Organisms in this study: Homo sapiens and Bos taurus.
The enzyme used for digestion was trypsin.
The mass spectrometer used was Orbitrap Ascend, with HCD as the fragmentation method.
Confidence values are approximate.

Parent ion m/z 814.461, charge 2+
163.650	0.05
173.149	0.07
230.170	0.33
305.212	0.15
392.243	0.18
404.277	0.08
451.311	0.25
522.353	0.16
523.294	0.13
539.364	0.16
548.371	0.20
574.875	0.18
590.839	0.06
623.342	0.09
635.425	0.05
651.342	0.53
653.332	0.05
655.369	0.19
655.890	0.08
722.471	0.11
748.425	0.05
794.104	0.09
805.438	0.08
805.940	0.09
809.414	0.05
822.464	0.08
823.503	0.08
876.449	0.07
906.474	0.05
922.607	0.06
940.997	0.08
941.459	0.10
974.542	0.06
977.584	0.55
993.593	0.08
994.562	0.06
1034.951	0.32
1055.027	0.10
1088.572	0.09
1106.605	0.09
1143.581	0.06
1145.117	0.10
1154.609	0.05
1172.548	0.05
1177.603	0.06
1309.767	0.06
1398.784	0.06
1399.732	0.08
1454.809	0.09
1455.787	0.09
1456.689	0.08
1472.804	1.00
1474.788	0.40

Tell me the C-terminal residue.
K, lysine.

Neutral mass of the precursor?
1626.907 Da, the result of (m/z minus 1.00728) times 2.

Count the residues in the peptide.
Peptide length = 10 residues.

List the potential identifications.
  (+304.21)-SMQPGTSLAK(+304.21) (99%)

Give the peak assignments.
451.31: y1+, 522.35: y2+, 722.47: y4+, 823.50: y5+, 977.58: y7+, 392.24: b1+, 523.29: b2+, 651.34: b3+, 906.47: b6+, 1106.61: b8+, 1177.60: b9+, 1088.57: b8-H2O+, 623.34: a3+, 805.94: precursor-NH3++, 305.21: intact tag

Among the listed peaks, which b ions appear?
b1, b2, b3, b6, b8 and b9.

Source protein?
tRNA methyltransferase 10 homolog C (TRMT10C, Q7L0Y3, Homo sapiens), residues 316 to 325.

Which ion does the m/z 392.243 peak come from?
mz=392.243; ion=b1+; description=the first residue (S), charge 1+